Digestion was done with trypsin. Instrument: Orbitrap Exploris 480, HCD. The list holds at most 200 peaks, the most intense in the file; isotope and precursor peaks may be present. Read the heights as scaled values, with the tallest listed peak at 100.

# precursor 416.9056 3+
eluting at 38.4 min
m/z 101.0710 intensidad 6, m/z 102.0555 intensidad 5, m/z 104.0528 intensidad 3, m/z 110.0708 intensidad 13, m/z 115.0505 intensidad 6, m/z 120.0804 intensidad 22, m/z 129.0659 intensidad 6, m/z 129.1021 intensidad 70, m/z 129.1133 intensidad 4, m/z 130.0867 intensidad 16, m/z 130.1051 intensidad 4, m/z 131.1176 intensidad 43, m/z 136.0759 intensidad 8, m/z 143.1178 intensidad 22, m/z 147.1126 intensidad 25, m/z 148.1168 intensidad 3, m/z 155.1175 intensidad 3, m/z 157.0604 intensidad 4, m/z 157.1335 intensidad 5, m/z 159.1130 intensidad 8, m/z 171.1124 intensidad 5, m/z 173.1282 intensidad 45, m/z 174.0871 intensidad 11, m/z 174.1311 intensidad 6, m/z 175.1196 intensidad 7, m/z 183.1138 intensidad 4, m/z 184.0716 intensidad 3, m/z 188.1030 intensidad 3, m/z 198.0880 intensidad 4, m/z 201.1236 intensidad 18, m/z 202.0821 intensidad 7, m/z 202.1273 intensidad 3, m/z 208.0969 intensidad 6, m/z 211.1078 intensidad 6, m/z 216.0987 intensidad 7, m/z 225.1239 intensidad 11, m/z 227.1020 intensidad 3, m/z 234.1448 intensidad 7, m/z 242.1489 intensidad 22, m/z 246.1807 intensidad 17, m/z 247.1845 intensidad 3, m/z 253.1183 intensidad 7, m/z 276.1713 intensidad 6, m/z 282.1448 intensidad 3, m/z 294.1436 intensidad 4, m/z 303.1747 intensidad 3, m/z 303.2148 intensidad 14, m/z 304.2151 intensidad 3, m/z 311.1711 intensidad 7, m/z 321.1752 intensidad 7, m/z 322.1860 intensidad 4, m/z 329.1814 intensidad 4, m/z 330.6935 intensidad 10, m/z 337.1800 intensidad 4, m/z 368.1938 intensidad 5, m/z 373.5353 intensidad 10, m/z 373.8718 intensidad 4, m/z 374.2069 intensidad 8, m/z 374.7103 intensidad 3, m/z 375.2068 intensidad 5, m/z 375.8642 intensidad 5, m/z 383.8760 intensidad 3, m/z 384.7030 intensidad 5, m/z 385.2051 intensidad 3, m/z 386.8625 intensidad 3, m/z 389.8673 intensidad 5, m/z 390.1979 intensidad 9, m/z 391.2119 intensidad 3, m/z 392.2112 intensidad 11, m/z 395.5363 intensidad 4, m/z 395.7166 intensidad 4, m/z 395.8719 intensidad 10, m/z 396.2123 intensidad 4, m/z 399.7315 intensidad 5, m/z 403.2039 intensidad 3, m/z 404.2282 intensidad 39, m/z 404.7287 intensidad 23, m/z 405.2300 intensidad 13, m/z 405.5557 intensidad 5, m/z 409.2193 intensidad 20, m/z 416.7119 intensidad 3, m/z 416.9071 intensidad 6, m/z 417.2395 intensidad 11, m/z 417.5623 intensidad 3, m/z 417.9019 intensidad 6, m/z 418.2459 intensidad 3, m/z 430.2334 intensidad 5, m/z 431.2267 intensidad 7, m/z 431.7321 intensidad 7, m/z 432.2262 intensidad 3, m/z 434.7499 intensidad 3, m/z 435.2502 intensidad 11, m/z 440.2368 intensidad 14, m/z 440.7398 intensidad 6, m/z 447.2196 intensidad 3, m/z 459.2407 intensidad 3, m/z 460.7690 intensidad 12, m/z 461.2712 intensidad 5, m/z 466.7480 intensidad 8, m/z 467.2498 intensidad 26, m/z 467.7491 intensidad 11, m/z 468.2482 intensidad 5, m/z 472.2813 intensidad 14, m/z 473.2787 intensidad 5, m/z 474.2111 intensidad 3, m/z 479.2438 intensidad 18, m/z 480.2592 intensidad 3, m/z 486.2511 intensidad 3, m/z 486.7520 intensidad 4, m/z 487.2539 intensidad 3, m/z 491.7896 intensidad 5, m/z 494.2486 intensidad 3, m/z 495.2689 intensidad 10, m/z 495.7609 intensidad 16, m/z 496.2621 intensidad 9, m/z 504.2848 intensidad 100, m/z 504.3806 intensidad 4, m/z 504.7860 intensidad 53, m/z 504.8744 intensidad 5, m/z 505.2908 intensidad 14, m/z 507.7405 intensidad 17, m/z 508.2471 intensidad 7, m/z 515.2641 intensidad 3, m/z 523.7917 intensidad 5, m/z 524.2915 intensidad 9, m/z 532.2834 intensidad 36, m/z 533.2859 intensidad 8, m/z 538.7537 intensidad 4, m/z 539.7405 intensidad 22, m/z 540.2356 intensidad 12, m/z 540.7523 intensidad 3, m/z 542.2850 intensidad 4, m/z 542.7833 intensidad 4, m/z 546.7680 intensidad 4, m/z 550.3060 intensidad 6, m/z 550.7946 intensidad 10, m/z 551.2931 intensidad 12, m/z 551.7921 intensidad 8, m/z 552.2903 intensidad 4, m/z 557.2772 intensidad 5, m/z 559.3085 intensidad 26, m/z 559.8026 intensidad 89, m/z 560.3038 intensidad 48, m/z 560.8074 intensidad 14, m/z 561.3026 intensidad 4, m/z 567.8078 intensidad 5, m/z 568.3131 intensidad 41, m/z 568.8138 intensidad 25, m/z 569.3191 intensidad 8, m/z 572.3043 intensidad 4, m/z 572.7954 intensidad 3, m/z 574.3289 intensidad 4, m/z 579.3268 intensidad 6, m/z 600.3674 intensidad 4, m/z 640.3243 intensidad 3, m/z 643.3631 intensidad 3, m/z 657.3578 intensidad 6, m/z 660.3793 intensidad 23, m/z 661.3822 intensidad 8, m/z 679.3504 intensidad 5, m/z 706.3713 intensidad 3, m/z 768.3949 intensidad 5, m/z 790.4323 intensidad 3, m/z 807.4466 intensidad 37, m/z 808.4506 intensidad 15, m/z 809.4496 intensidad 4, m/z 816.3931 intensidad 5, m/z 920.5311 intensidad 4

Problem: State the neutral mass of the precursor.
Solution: It is 1247.695 Da, since (m/z − 1.00728) × 3 gives that value.

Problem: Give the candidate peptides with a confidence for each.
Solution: LQSIFKNDRK
How sure: 99%

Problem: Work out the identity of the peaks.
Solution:
| m/z | ion |
|---|---|
| 147.1126 | y1 |
| 303.2148 | y2 |
| 532.2834 | y4 |
| 660.3793 | y5 |
| 330.6935 | y5^2 |
| 807.4466 | y6 |
| 404.2282 | y6^2 |
| 920.5311 | y7 |
| 460.7690 | y7^2 |
| 504.2848 | y8^2 |
| 568.3131 | y9^2 |
| 242.1489 | b2 |
| 329.1814 | b3 |
| 129.1021 | y1-H2O |
| 130.0867 | y1-NH3 |
| 395.7166 | y6-NH3^2 |
| 559.3085 | y9-H2O^2 |
| 559.8026 | y9-NH3^2 |
| 225.1239 | b2-NH3 |
| 311.1711 | b3-H2O |
| 572.3043 | b5-NH3 |
| 416.9071 | prec^3 |
| 173.1282 | internal-SI-CO |
| 183.1138 | internal-SI-H2O |
| 188.1030 | internal-QS-CO |
| 198.0880 | internal-QS-H2O |
| 201.1236 | internal-SI |
| 216.0987 | internal-QS |
| 276.1713 | internal-FK |
| 101.0710 | imm Q |
| 120.0804 | imm F |
| 129.1133 | imm R |
| 130.1051 | y1-H2O M+1 |
| 148.1168 | y1 M+1 |
| 174.1311 | internal-SI-CO M+1 |
| 202.1273 | internal-SI M+1 |
| 304.2151 | y2 M+1 |
| 404.7287 | y6^2 M+1 |
| 405.2300 | y6^2 M+2 |
| 461.2712 | y7^2 M+1 |
| 504.7860 | y8^2 M+1 |
| 505.2908 | y8^2 M+2 |
| 533.2859 | y4 M+1 |
| 560.3038 | y9-NH3^2 M+1 |
| 560.8074 | y9-NH3^2 M+2 |
| 568.8138 | y9^2 M+1 |
| 569.3191 | y9^2 M+2 |
| 661.3822 | y5 M+1 |
| 808.4506 | y6 M+1 |
| 809.4496 | y6 M+2 |
Likely interfering peptide: TKEALNLSASSK (3+, m/z 416.90): y2 234.1448, y3 321.1752, y4 392.2112, y5 479.2438, b6 657.3578, y7 706.3713